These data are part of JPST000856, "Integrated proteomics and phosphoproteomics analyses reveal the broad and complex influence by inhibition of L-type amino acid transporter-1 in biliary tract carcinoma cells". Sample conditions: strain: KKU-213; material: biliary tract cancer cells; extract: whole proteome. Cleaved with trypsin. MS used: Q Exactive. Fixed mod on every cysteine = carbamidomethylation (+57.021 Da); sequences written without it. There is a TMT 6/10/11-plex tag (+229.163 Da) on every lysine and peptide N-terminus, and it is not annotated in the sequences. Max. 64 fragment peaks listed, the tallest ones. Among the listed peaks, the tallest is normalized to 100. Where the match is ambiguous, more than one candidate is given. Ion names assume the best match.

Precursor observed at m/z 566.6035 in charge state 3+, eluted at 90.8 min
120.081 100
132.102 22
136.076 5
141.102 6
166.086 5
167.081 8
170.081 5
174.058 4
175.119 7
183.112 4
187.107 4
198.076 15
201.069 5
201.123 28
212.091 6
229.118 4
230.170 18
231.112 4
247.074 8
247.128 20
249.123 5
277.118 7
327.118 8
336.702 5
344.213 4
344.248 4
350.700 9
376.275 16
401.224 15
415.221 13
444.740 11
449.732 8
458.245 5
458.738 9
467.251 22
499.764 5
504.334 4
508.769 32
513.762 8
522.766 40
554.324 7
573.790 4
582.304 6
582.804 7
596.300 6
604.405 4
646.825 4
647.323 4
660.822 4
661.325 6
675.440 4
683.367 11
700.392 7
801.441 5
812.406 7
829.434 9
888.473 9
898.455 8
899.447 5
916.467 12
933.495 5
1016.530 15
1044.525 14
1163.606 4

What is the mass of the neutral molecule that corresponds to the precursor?
That works out to 1696.789 Da: (m/z − 1.00728) × 3.

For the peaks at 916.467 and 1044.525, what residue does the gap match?
The residue matching the gap of 128.058 is glutamine (Q), residue mass 128.059.

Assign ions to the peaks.
120.081: imm(F), 522.766: b8^2+, 132.102: y1, 247.128: y2, 230.170: whole tag, 1016.530: a8, 1044.525: b8, 415.221: b6^2+, 916.467: b7, 683.367: b5-NH3, 350.700: b5^2+, 458.738: b7^2+, 829.434: b6, 888.473: a7, 898.455: b7-H2O, 247.074: internal-MD, 449.732: b7-H2O^2+, 513.762: b8-H2O^2+, 554.324: b4-NH3, 277.118: internal-FE, 700.392: b5, 812.406: b6-NH3, 661.325: b10^2+ M+1, 596.300: b9^2+, 899.447: b7-NH3, 249.123: internal-FE-CO, 801.441: a6, 660.822: b10^2+, 229.118: y2-H2O

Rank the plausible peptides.
RAGGEESQFEMDI (confidence 99%)

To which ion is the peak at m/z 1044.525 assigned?
m/z 1044.525 = b8; the first 8 residues (RAGGEESQ), charge 1+.

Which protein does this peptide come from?
Eukaryotic translation initiation factor 4E-binding protein 1 (EIF4EBP1, Q13541), residues 106 to 118.